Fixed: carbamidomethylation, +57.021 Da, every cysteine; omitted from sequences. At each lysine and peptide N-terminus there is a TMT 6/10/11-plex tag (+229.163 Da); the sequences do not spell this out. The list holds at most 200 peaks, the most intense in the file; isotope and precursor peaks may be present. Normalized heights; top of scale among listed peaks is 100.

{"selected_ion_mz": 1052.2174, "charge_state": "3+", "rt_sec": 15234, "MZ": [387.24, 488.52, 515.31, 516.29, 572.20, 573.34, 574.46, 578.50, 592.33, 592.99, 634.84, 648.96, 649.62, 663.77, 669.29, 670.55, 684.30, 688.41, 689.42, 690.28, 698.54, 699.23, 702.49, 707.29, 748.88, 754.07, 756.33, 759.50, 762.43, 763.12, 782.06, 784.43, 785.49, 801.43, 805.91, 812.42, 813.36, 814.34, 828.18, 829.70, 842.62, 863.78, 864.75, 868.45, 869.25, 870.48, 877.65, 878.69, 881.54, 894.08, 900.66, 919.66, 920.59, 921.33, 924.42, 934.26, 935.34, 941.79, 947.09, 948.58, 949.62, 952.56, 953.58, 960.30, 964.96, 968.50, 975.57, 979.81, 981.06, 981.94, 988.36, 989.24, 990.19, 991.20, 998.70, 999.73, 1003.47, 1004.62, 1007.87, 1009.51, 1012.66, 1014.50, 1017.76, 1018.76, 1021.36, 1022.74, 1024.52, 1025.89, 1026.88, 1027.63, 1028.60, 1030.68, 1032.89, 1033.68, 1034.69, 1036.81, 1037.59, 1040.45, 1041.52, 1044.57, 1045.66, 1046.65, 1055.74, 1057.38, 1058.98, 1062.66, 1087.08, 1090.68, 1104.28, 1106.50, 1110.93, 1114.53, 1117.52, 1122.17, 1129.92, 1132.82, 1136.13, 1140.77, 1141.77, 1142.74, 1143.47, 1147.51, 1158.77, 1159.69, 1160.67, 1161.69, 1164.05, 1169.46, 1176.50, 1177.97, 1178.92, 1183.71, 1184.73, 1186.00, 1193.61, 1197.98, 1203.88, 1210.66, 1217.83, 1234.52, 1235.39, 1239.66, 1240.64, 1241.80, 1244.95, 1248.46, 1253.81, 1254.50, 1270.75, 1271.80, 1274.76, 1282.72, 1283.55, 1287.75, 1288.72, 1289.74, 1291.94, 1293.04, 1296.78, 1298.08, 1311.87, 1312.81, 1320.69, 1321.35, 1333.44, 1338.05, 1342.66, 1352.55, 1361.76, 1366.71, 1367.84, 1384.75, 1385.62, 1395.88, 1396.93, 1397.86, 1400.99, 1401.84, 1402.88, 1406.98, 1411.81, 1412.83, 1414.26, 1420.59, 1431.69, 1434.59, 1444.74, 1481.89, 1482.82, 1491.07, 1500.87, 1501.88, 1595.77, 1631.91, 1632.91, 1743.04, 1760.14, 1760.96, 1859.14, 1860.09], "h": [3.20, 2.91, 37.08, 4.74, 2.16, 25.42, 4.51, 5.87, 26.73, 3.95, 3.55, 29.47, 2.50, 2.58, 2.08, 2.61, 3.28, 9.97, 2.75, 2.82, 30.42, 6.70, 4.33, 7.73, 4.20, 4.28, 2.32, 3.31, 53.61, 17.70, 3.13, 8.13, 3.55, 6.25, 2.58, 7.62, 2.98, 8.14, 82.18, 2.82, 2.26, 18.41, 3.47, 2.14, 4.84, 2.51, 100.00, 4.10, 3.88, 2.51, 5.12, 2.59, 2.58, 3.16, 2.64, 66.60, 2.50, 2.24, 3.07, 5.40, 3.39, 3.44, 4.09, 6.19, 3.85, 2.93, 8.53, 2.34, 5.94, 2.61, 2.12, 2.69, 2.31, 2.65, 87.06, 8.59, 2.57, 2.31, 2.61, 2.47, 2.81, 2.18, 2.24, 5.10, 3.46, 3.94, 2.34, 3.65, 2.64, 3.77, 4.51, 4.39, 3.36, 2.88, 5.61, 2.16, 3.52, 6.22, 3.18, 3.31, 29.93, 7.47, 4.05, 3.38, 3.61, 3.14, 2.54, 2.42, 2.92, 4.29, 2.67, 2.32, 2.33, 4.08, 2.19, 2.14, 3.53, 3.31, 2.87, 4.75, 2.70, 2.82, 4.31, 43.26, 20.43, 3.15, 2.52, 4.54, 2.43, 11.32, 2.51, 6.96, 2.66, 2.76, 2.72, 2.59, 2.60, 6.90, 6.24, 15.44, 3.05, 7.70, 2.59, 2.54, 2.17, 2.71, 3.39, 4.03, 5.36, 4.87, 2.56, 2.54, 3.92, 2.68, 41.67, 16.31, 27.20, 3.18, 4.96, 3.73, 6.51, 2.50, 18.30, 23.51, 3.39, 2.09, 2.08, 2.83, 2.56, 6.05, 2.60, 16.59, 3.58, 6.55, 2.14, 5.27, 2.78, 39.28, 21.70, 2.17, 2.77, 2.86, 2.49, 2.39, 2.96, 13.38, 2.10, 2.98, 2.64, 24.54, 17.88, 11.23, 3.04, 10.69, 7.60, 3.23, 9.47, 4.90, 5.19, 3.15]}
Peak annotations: y3 at 387.24; y5 at 573.34; y6 at 688.41; y7 at 801.43; y8 at 948.58; y9 at 1045.66; y10 at 1159.69; y11 at 1288.72; y12 at 1401.84; y13 at 1500.87; y14 at 1631.91; y15 at 1760.14; b3 at 515.31; b6 at 812.42; b7 at 975.57; b9 at 1183.71; b9^2+ at 592.33; b10 at 1296.78; b10^2+ at 648.96; b11 at 1395.88; b11^2+ at 698.54; b12^2+ at 762.43; b13^2+ at 828.18; b14^2+ at 877.65; b15^2+ at 934.26; b16^2+ at 998.70; b19^2+ at 1177.97; b20^2+ at 1234.52; b21^2+ at 1291.94; b24^2+ at 1434.59; b25^2+ at 1491.07; y7-NH3 at 784.43; b23^2+ or y12-NH3 at 1384.75; y5 iso1 at 574.46; y6 iso1 at 689.42; y7-NH3 iso1 at 785.49; b6 iso1 at 813.36; y8 iso1 at 949.62; y10 iso1 at 1160.67; b9 iso1 at 1184.73; y11 iso1 at 1289.74; b11 iso1 at 1396.93; y12 iso1 at 1402.88; y13 iso1 at 1501.88; y14 iso1 at 1632.91; y15 iso1 at 1760.96
ID: LGDPAEYAHLVQMVIENPFLN(deam)GEVIR (secure)
Calculated mass: 3153.6372 Da
Error: -2.2 ppm
Explained intensity: 63%
Source protein: 3-hydroxyacyl-CoA dehydrogenase type-2 (Hsd17b10, O70351)
Protein positions: 227-252

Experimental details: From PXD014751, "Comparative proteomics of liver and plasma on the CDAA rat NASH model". Taxonomy: Rattus norvegicus. Experimental condition: strain: Han Wistar (RjHan:WI); time: 12 weeks on diet; diet: CDAA and CSAA animals mixed in one TMT plex. Enzymatic digestion was performed using trypsin. Instrument: Orbitrap Fusion Lumos (fragmentation by CID). Fragments were measured at unit resolution, so match them within 0.5 m/z.